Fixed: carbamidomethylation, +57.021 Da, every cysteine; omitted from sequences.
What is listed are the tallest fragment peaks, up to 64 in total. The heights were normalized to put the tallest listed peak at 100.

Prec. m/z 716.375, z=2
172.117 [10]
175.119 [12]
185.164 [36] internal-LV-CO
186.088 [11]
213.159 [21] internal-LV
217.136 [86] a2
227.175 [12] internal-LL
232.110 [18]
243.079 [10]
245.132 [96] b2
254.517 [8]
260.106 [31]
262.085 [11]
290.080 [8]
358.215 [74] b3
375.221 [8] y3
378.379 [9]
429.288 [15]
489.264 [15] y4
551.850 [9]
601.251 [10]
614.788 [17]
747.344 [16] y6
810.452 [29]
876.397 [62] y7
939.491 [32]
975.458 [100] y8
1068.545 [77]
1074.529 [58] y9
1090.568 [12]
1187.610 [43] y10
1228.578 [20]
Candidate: MLLVVEEENVEK [0.99]
Chemical formula: C62H106N14O22S
Share of listed intensity explained: 64%
Backbone bonds with an ion: 7 of 11
Protein: Phosphoribosylformylglycinamidine synthase subunit PurL (purL, O67691)
Position in protein: 309-320
Taxon: Aquifex aeolicus

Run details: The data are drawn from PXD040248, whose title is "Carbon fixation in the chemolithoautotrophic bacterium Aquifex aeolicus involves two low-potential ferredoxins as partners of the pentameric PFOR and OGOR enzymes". The sample was taken from Aquifex aeolicus. Conditions of this sample: strain: VF5; material: cells; medium: SME mineral medium with H2/CO2 and thiosulfate; time: late exponential phase; extract: soluble fraction. Proteins were digested with trypsin. Fragmentation: HCD; instrument: Q Exactive.